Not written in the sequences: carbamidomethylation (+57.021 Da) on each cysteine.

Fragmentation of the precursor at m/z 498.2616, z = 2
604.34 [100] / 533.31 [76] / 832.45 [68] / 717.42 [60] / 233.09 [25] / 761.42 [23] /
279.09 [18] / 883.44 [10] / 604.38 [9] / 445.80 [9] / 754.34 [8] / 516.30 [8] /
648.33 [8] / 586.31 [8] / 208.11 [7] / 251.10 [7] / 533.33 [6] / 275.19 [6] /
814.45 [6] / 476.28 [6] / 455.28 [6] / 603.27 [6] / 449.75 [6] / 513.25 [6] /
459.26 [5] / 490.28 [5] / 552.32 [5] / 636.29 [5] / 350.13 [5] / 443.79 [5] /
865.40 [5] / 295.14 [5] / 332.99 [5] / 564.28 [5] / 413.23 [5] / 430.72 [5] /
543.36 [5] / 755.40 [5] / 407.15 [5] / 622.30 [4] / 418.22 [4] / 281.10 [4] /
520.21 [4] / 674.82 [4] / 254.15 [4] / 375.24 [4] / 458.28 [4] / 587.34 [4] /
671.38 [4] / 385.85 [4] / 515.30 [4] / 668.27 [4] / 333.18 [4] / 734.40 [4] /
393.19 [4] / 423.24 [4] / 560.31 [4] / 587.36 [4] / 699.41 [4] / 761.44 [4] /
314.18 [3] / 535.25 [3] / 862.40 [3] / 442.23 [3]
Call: DYLEASLGK
Confidence: very low
Ions assigned:
604.34 [100] y(6) / 533.31 [76] n/a / 832.45 [68] n/a / 717.42 [60] y(7) / 233.09 [25] n/a / 761.42 [23] n/a /
279.09 [18] b(2) / 883.44 [10] n/a / 604.38 [9] n/a / 445.80 [9] n/a / 754.34 [8] n/a / 516.30 [8] n/a /
648.33 [8] n/a / 586.31 [8] y(6)-H2O / 208.11 [7] n/a / 251.10 [7] a(2) / 533.33 [6] n/a / 275.19 [6] n/a /
814.45 [6] n/a / 476.28 [6] n/a / 455.28 [6] n/a / 603.27 [6] n/a / 449.75 [6] n/a / 513.25 [6] n/a /
459.26 [5] n/a / 490.28 [5] n/a / 552.32 [5] n/a / 636.29 [5] n/a / 350.13 [5] n/a / 443.79 [5] n/a /
865.40 [5] n/a / 295.14 [5] n/a / 332.99 [5] n/a / 564.28 [5] n/a / 413.23 [5] n/a / 430.72 [5] n/a /
543.36 [5] n/a / 755.40 [5] n/a / 407.15 [5] n/a / 622.30 [4] n/a / 418.22 [4] n/a / 281.10 [4] n/a /
520.21 [4] n/a / 674.82 [4] n/a / 254.15 [4] n/a / 375.24 [4] n/a / 458.28 [4] n/a / 587.34 [4] n/a /
671.38 [4] n/a / 385.85 [4] n/a / 515.30 [4] n/a / 668.27 [4] n/a / 333.18 [4] n/a / 734.40 [4] n/a /
393.19 [4] n/a / 423.24 [4] n/a / 560.31 [4] n/a / 587.36 [4] n/a / 699.41 [4] y(7)-H2O / 761.44 [4] n/a /
314.18 [3] n/a / 535.25 [3] n/a / 862.40 [3] n/a / 442.23 [3] n/a

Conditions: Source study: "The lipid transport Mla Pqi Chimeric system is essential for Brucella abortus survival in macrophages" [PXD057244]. Taxon: Brucella abortus. The sample: material: cell lysate; extract: Strep-tag affinity pull-down of MpcA (MagStrep XT beads). Protein digestion was performed with trypsin. Data acquired on timsTOF Pro.